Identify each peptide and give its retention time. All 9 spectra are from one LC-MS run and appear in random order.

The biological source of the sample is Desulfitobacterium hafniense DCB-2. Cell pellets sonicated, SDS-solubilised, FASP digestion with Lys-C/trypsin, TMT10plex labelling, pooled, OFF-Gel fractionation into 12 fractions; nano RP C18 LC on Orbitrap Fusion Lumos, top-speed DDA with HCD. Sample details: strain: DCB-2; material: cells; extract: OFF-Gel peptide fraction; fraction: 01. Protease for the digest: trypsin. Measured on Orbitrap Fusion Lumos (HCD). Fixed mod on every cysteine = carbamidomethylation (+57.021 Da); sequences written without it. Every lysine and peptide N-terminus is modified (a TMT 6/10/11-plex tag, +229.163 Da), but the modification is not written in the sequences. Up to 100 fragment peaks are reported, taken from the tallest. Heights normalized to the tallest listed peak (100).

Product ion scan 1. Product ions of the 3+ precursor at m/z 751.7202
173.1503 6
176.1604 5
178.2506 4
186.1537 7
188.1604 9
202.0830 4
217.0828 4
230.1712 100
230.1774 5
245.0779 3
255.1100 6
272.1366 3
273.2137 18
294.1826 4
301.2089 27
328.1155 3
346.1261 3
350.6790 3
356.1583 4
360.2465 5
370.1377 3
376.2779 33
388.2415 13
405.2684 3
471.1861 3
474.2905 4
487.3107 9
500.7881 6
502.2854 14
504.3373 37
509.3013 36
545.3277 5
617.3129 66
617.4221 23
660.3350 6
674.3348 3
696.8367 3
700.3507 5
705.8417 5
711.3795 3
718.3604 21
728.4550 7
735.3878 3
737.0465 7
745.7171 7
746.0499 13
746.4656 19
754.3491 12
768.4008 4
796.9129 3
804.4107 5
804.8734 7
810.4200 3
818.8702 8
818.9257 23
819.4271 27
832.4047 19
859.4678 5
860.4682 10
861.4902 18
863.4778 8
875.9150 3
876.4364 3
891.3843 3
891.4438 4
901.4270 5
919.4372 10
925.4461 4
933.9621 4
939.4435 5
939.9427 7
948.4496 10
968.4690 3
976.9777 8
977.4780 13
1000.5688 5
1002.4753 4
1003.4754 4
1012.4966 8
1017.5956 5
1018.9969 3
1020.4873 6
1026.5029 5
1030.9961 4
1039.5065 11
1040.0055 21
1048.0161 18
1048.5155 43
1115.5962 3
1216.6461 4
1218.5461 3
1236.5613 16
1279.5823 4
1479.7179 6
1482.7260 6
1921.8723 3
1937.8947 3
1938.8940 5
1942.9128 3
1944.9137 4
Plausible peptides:
* ASNDTNSTTDRDEIQK [confident, 99%]
Peak labels: int(SN) at 202.0830, int(DT) at 217.0828, intact tag at 230.1712, int(DE) at 245.0779, int(DR) at 272.1366, a1+ at 273.2137, b1+ at 301.2089, a2+ at 360.2465, y1+ at 376.2779, b2+ at 388.2415, a3+ at 474.2905, y2-NH3+ at 487.3107, y6-NH3++ at 500.7881, b3+ at 502.2854, y2+ at 504.3373, y6++ at 509.3013, b4+ at 617.3129, y3+ at 617.4221, b11++ at 696.8367, b5-H2O+ at 700.3507, y10++ at 711.3795, b5+ at 718.3604, y4-H2O+ at 728.4550, p-H2O+++ at 745.7171, p-NH3+++ at 746.0499, y4+ at 746.4656, b12++ at 754.3491, y11++ at 768.4008, a6+ at 804.4107, y12-NH3++ at 810.4200, b13++ at 818.8702, y12++ at 818.9257, y12++ 13C at 819.4271, b6+ at 832.4047, y5+ at 861.4902, y13++ at 876.4364, a7+ at 891.4438, b7-H2O+ at 901.4270, b7+ at 919.4372, b15++ at 939.4435, b15++ 13C at 939.9427, y15-NH3++ at 968.4690, y15++ at 976.9777, y15++ 13C at 977.4780, y6-NH3+ at 1000.5688, b8-H2O+ at 1002.4753, b8-H2O+ 13C at 1003.4754, y6+ at 1017.5956, b8+ at 1020.4873, y7-NH3+ at 1115.5962, y8-NH3+ at 1216.6461, b10-H2O+ at 1218.5461, b10+ at 1236.5613
Recorded at 53.6 min

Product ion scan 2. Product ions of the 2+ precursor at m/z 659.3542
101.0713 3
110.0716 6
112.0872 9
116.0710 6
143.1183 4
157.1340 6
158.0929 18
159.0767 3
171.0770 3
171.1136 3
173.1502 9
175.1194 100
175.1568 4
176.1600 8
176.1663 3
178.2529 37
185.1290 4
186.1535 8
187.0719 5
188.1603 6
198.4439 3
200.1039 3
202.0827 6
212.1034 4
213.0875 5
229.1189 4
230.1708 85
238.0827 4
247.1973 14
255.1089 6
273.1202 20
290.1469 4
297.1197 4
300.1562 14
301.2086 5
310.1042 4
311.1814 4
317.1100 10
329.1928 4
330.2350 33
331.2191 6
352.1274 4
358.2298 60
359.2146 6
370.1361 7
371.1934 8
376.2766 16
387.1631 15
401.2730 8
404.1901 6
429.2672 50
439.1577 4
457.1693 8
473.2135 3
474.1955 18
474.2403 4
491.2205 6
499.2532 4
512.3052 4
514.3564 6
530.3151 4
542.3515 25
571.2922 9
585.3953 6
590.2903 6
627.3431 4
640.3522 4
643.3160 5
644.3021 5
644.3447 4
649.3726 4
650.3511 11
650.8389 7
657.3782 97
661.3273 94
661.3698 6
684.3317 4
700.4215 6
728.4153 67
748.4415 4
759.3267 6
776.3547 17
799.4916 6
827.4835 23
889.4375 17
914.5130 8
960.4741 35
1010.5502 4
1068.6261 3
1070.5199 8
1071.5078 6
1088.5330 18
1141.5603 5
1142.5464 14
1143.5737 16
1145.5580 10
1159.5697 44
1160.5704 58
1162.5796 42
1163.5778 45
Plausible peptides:
* QAIDAVSNDR [confident, 99%]
Peak labels: immonium Q at 101.0713, immonium R-NH3 at 112.0872, int(AV-CO) at 143.1183, int(AI-CO) at 157.1340, y1-NH3+ at 158.0929, int(DA-CO) at 159.0767, int(AV) at 171.1136, y1+ at 175.1194, int(AI) at 185.1290, int(DA) at 187.0719, int(SN) at 202.0827, int(ID) at 229.1189, intact tag at 230.1708, y2-NH3+ at 273.1202, y2+ at 290.1469, int(AID) at 300.1562, int(SND) at 317.1100, a1+ at 330.2350, b1+ at 358.2298, int(AIDA) at 371.1934, y3-NH3+ at 387.1631, a2+ at 401.2730, y3+ at 404.1901, b2+ at 429.2672, y4-H2O+ at 473.2135, y4-NH3+ at 474.1955, y4+ at 491.2205, a3+ at 514.3564, b3+ at 542.3515, y5+ at 590.2903, b4-NH3+ at 640.3522, y6-H2O+ at 643.3160, y6-NH3+ at 644.3021, p-H2O++ at 650.3511, p-NH3++ at 650.8389, b4+ at 657.3782, y6+ at 661.3273, a5+ at 700.4215, b5+ at 728.4153, y7-NH3+ at 759.3267, y7+ at 776.3547, a6+ at 799.4916, b6+ at 827.4835, y8+ at 889.4375, b7+ at 914.5130, y9+ at 960.4741, b8-H2O+ at 1010.5502
Recorded at 58.9 min

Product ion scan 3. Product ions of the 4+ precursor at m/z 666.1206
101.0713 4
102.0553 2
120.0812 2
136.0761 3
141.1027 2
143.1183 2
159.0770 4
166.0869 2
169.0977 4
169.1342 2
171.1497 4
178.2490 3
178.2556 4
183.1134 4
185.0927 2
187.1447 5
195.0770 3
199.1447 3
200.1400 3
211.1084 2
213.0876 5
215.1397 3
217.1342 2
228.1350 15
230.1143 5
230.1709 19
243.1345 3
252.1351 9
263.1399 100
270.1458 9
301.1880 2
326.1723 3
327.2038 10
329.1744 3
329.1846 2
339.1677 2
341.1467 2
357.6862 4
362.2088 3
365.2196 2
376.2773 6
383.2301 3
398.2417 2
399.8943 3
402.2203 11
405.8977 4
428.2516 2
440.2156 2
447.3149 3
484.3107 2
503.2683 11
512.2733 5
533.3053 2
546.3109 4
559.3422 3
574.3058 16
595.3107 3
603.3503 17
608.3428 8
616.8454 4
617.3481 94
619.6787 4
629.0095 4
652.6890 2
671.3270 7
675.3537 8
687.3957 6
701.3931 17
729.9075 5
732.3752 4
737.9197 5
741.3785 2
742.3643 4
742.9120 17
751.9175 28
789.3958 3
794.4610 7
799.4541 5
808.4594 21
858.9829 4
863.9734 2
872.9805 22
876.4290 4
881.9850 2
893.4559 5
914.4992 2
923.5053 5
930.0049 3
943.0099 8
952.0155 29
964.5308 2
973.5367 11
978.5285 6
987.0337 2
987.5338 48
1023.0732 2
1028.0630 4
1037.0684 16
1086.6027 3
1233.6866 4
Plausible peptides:
* GDTATGGSKPATLETGAVVQVPF [confident, 99%]
Peak labels: immonium Q at 101.0713, immonium E at 102.0553, immonium F at 120.0812, int(PA-CO) at 141.1027, int(TG) at 159.0770, y1+ at 166.0869, int(PA) at 169.0977, int(VV-CO) at 171.1497, int(TL-CO) at 187.1447, int(VV) at 199.1447, int(VQ-CO) at 200.1400, int(TL) at 215.1397, int(VQ) at 228.1350, int(ATG) at 230.1143, intact tag at 230.1709, int(LE) at 243.1345, int(PAT-H2O) at 252.1351, y2+ at 263.1399, int(PAT) at 270.1458, int(VVQ) at 327.2038, int(TGAV) at 329.1846, y3+ at 362.2088, int(PATL) at 383.2301, int(AVVQ) at 398.2417, b2+ at 402.2203, b3+ at 503.2683, int(PATLE) at 512.2733, a4+ at 546.3109, int(GGSK) at 559.3422, b4+ at 574.3058, b9-H2O++ at 608.3428, b9++ at 617.3481, b5+ at 675.3537, b11++ at 701.3931, b6+ at 732.3752, b12-H2O++ at 742.9120, b12++ at 751.9175, b7+ at 789.3958, b13-H2O++ at 799.4541, b13++ at 808.4594, b14-H2O++ at 863.9734, b14++ at 872.9805, b8+ at 876.4290, b15-H2O++ at 914.4992, b15++ at 923.5053, b16-H2O++ at 943.0099, b16++ at 952.0155, b17-H2O++ at 978.5285, b17++ at 987.5338, b18-H2O++ at 1028.0630, b18++ at 1037.0684, b19++ at 1086.6027, b9+ at 1233.6866
Recorded at 102.6 min

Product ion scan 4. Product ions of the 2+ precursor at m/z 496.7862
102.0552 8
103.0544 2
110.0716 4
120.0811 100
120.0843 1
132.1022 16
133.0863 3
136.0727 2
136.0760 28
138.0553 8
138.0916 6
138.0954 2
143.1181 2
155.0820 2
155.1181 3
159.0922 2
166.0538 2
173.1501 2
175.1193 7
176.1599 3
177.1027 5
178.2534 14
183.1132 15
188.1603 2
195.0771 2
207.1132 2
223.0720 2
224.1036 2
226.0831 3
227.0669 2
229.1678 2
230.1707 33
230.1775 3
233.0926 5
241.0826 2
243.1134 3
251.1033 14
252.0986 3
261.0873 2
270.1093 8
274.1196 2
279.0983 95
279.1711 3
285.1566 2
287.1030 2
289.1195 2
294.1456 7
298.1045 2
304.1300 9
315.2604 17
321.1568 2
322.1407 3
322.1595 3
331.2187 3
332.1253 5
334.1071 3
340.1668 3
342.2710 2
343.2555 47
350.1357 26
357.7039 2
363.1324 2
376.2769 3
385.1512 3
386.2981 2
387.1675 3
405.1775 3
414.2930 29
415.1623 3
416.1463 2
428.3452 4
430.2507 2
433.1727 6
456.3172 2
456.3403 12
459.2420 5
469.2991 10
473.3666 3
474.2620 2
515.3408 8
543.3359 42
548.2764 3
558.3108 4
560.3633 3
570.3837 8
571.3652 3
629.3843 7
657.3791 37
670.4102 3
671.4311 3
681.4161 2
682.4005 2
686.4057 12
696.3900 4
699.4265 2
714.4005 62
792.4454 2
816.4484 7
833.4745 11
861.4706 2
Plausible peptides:
* LAENGFI [probable, 95%]
Peak labels: immonium E at 102.0552, immonium F at 120.0811, y1+ at 132.1022, intact tag at 230.1707, y2+ at 279.1711, a1+ at 315.2604, b1+ at 343.2555, a2+ at 386.2981, b2+ at 414.2930, a3+ at 515.3408, b3+ at 543.3359, a4+ at 629.3843, b4+ at 657.3791, a5+ at 686.4057, b5-H2O+ at 696.3900, b5+ at 714.4005, a6+ at 833.4745, b6+ at 861.4706
Recorded at 100.5 min

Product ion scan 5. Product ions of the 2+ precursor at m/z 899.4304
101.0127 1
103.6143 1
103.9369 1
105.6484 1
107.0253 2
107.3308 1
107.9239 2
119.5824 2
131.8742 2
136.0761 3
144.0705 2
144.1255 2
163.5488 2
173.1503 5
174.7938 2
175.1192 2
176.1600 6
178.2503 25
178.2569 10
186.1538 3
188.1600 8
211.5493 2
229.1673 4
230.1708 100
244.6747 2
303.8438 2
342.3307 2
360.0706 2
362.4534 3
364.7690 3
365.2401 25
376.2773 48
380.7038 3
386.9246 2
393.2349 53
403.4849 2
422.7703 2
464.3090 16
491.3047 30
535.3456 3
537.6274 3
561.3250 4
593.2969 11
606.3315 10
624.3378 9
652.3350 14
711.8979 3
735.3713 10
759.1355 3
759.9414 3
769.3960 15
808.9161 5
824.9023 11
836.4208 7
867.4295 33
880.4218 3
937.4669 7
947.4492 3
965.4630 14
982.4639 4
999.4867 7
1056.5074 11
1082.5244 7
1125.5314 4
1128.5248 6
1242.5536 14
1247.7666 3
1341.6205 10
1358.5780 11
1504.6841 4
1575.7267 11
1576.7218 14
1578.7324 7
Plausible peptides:
* YVCM(ox)TEYDDK [confident, 99%]
Peak labels: immonium Y at 136.0761, intact tag at 230.1708, a1+ at 365.2401, y1+ at 376.2773, b1+ at 393.2349, a2+ at 464.3090, y2+ at 491.3047, y3+ at 606.3315, a3+ at 624.3378, b3+ at 652.3350, b4-CH4SO+ at 735.3713, y4+ at 769.3960, b5-CH4SO+ at 836.4208, p-CH4SO++ at 867.4295, y5-H2O+ at 880.4218, b6-CH4SO+ at 965.4630, y6-NH3+ at 982.4639, y6+ at 999.4867, y7-CH4SO+ at 1082.5244, b7-CH4SO+ at 1128.5248, y8-CH4SO+ at 1242.5536, y9-CH4SO+ at 1341.6205, b9-CH4SO+ at 1358.5780
Recorded at 68.8 min

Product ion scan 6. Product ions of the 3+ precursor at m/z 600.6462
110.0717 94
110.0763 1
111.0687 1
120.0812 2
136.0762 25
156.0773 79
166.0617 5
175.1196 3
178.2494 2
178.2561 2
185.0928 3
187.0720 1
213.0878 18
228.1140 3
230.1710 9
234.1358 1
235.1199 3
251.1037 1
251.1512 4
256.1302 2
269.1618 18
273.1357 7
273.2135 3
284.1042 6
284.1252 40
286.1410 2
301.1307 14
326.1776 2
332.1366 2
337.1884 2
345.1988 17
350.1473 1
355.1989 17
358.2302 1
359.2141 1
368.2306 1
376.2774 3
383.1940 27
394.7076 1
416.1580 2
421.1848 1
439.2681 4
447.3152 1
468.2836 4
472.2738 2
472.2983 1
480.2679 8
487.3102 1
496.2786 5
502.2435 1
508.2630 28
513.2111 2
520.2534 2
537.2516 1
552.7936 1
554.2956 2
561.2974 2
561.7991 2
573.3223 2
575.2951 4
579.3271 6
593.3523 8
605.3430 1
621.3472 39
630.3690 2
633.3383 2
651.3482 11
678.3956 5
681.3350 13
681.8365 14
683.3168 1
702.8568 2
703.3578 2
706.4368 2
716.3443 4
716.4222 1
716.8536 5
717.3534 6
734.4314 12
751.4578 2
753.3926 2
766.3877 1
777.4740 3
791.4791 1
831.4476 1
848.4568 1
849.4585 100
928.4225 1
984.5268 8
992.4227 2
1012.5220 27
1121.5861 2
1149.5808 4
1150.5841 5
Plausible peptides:
* DYLIDYHPDAVIH [confident, 99%]
Peak labels: immonium H at 110.0717, immonium Y at 136.0762, y1+ at 156.0773, int(PD-CO) at 185.0928, int(DA) at 187.0720, int(PD) at 213.0878, intact tag at 230.1710, int(HP) at 235.1199, y2-H2O+ at 251.1512, y2+ at 269.1618, int(YH-CO) at 273.1357, int(PDA) at 284.1252, int(DAV) at 286.1410, int(YH) at 301.1307, y6++ at 326.1776, b1+ at 345.1988, int(HPD) at 350.1473, y3+ at 368.2306, int(PDAV) at 383.1940, y7++ at 394.7076, int(DYH) at 416.1580, int(HPDA) at 421.1848, y4+ at 439.2681, a2+ at 480.2679, int(PDAVI) at 496.2786, b2+ at 508.2630, int(DYHP) at 513.2111, y5+ at 554.2956, b7++ at 575.2951, a3+ at 593.3523, b3+ at 621.3472, y6-H2O+ at 633.3383, y6+ at 651.3482, b9++ at 681.3350, b9++ 13C at 681.8365, a4+ at 706.4368, b4-H2O+ at 716.4222, b10++ at 716.8536, b10++ 13C at 717.3534, b4+ at 734.4314, b11++ at 766.3877, b5-H2O+ at 831.4476, b5+ at 849.4585, a6+ at 984.5268, b6+ at 1012.5220, a7+ at 1121.5861, b7+ at 1149.5808, b7+ 13C at 1150.5841
Recorded at 88.7 min

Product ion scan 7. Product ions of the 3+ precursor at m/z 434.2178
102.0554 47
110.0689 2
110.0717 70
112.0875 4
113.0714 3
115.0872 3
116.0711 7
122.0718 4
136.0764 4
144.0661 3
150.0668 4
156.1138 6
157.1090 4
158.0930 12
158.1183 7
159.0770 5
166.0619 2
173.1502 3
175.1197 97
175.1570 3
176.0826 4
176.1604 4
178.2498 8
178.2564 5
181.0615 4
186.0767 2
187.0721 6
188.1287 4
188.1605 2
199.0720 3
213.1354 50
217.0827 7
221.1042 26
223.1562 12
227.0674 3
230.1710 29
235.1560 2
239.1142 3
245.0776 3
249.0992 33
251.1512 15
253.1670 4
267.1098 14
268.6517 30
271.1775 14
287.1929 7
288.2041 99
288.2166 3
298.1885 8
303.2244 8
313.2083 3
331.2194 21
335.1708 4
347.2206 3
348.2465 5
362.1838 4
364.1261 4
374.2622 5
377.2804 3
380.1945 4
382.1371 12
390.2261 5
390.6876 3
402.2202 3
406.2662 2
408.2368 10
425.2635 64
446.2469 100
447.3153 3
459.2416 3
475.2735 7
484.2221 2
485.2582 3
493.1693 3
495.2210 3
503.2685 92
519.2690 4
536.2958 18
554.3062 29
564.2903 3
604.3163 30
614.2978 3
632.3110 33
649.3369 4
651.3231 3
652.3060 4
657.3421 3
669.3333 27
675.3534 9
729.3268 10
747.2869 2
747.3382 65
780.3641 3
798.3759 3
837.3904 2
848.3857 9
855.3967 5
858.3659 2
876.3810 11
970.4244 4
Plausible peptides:
* TDGEDEHLR [confident, 99%]
Peak labels: immonium E at 102.0554, immonium H at 110.0717, immonium R-NH3 at 112.0875, y1-H2O+ at 157.1090, y1-NH3+ at 158.0930, int(GE-CO) at 159.0770, y1+ at 175.1197, int(GE) at 187.0721, y3++ at 213.1354, int(ED-CO) at 217.0827, int(HL-CO) at 223.1562, int(ED-H2O) at 227.0674, intact tag at 230.1710, int(EH-CO) at 239.1142, int(ED) at 245.0776, int(EH-H2O) at 249.0992, int(HL) at 251.1512, int(EH) at 267.1098, y4-H2O++ at 268.6517, y2-NH3+ at 271.1775, y2+ at 288.2041, a1+ at 303.2244, b1+ at 331.2194, y5++ at 335.1708, int(EHL-H2O) at 362.1838, int(DEH-H2O) at 364.1261, int(EHL) at 380.1945, int(DEH) at 382.1371, y6-H2O++ at 390.6876, y3-NH3+ at 408.2368, y3+ at 425.2635, b2+ at 446.2469, a3+ at 475.2735, b3-H2O+ at 485.2582, int(DEHL) at 495.2210, b3+ at 503.2685, y4-H2O+ at 536.2958, y4+ at 554.3062, a4+ at 604.3163, b4-H2O+ at 614.2978, b4+ at 632.3110, y5-H2O+ at 651.3231, y5-NH3+ at 652.3060, y5+ at 669.3333, b5-H2O+ at 729.3268, b5+ at 747.3382, y6-H2O+ at 780.3641, y6+ at 798.3759, y7-H2O+ at 837.3904, a6+ at 848.3857, y7+ at 855.3967, b6-H2O+ at 858.3659, b6+ at 876.3810, y8+ at 970.4244
Recorded at 43.6 min

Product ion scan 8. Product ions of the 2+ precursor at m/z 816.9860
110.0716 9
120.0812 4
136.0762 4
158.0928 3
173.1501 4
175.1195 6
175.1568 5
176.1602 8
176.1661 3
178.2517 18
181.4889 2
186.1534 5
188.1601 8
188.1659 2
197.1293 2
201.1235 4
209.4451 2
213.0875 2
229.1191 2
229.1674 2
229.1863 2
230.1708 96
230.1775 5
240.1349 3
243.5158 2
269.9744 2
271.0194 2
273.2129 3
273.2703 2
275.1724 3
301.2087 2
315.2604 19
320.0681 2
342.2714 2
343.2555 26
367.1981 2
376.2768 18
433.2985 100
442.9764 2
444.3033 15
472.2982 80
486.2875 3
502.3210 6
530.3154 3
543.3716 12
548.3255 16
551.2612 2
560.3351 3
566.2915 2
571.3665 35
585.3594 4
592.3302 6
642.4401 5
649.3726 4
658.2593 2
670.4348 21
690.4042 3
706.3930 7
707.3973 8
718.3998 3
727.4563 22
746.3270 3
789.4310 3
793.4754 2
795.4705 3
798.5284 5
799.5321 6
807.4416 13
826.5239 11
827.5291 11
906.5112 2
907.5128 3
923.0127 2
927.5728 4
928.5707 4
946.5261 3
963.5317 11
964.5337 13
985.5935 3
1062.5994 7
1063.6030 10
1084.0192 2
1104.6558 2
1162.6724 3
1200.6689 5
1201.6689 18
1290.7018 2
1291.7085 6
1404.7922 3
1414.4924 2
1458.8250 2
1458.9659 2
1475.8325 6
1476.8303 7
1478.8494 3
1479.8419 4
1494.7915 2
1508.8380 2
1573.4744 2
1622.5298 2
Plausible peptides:
* LEVVGVTGTN(deam)GK [confident, 99%]
Peak labels: int(VT) at 201.1235, int(EV) at 229.1191, intact tag at 230.1708, a1+ at 315.2604, b1+ at 343.2555, y1+ at 376.2768, y2+ at 433.2985, a2+ at 444.3033, b2+ at 472.2982, y3-H2O+ at 530.3154, a3+ at 543.3716, y3+ at 548.3255, b3+ at 571.3665, a4+ at 642.4401, y4+ at 649.3726, b4+ at 670.4348, y5+ at 706.3930, b5+ at 727.4563, y6-H2O+ at 789.4310, a6+ at 798.5284, y6+ at 807.4416, b6+ at 826.5239, b6+ 13C at 827.5291, y7+ at 906.5112, b7+ at 927.5728, b7+ 13C at 928.5707, y8+ at 963.5317, y8+ 13C at 964.5337, y9+ at 1062.5994, b10+ at 1200.6689, y11+ at 1290.7018
Recorded at 87.4 min

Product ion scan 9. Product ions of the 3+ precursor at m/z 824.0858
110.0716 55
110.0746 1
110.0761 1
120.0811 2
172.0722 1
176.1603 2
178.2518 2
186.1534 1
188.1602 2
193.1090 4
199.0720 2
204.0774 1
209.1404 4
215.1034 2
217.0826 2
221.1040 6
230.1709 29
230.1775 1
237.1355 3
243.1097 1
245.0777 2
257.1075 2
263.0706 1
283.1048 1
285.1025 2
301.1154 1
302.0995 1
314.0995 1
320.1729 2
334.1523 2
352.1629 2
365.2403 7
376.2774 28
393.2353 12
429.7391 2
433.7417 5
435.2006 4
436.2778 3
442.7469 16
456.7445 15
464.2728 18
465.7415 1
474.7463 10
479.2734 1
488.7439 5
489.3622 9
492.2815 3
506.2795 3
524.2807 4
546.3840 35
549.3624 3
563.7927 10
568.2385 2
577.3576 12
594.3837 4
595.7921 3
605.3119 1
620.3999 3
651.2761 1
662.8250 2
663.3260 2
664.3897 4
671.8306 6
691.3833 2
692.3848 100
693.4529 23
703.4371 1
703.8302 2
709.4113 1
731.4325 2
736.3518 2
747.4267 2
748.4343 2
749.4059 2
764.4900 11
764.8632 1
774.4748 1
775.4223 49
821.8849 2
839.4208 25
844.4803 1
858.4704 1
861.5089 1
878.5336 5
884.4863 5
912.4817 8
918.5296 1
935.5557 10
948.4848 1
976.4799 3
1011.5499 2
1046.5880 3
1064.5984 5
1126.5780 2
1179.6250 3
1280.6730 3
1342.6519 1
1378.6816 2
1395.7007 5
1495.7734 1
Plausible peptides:
* YALDM(ox)HVDTDEGNAFGLK [confident, 99%]
Peak labels: immonium H at 110.0716, immonium F at 120.0811, int(GN) at 172.0722, int(DT-H2O) at 199.0720, int(HV-CO) at 209.1404, int(VD) at 215.1034, int(DT) at 217.0826, intact tag at 230.1709, int(HV) at 237.1355, int(GNA) at 243.1097, int(DE) at 245.0777, int(M(ox)H-CO) at 257.1075, int(DM(ox)) at 263.0706, int(EGN-H2O) at 283.1048, int(M(ox)H) at 285.1025, int(EGN) at 301.1154, int(DEG) at 302.0995, int(HVD) at 352.1629, a1+ at 365.2403, y1+ at 376.2774, b1+ at 393.2353, a2+ at 436.2778, b2+ at 464.2728, b6++ at 488.7439, y2+ at 489.3622, y3+ at 546.3840, a3+ at 549.3624, b3+ at 577.3576, b8++ at 595.7921, a4+ at 664.3897, b4+ at 692.3848, y4+ at 693.4529, b10++ at 703.8302, y5+ at 764.4900, b5-CH4SO+ at 775.4223, b5+ at 839.4208, y6-NH3+ at 861.5089, y6+ at 878.5336, b6-CH4SO+ at 912.4817, y7-NH3+ at 918.5296, y7+ at 935.5557, a6+ at 948.4848, b6+ at 976.4799, b7-CH4SO+ at 1011.5499, y8-H2O+ at 1046.5880, y8+ at 1064.5984, b8-CH4SO+ at 1126.5780, y9+ at 1179.6250, y10+ at 1280.6730, b10-CH4SO+ at 1342.6519, y11-NH3+ at 1378.6816, y11+ at 1395.7007
Recorded at 88.9 min